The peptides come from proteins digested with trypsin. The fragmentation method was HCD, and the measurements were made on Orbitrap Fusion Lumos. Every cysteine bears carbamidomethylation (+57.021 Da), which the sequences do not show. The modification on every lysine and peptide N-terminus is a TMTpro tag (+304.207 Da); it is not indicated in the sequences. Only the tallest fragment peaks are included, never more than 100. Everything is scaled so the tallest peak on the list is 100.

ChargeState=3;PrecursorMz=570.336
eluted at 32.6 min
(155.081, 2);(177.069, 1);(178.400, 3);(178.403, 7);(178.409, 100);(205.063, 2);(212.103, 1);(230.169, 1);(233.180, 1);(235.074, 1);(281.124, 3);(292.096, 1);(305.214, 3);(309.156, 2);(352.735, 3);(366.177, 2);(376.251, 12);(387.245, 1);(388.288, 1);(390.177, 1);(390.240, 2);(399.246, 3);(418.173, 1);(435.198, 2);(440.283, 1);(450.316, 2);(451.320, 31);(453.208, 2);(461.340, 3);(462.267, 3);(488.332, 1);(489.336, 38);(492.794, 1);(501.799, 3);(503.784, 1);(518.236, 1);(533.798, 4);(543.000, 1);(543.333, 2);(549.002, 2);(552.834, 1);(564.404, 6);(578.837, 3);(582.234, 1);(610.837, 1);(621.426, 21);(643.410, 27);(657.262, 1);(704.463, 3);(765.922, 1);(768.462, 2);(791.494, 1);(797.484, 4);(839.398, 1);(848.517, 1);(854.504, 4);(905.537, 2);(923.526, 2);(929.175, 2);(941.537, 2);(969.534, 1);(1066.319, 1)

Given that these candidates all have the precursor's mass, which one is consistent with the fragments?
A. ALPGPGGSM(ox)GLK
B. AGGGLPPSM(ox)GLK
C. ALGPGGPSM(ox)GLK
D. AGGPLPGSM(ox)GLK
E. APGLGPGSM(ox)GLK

Select A (ALPGPGGSM(ox)GLK).

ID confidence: high
Matched peaks: 451.320: y1, 564.404: y2, 621.426: y3, 768.462: y4, 969.534: y7, 533.798: y8++, 610.837: y10++, 376.251: b1, 489.336: b2, 643.410: b4, 797.484: b6, 854.504: b7, 941.537: b8, 704.463: y4-CH4SO, 791.494: y5-CH4SO, 848.517: y6-CH4SO, 905.537: y7-CH4SO, 501.799: y8-CH4SO++, 578.837: y10-CH4SO++, 923.526: b8-H2O, 461.340: a2, 549.002: precursor-CH4SO+++, 155.081: internal-PG, 177.069: internal-M(ox)G-CO, 205.063: internal-M(ox)G, 212.103: internal-GPG, 235.074: internal-SM(ox), 292.096: internal-GSM(ox), 309.156: internal-PGPG, 366.177: internal-PGPGG, 453.208: internal-PGPGGS, 305.214: intact tag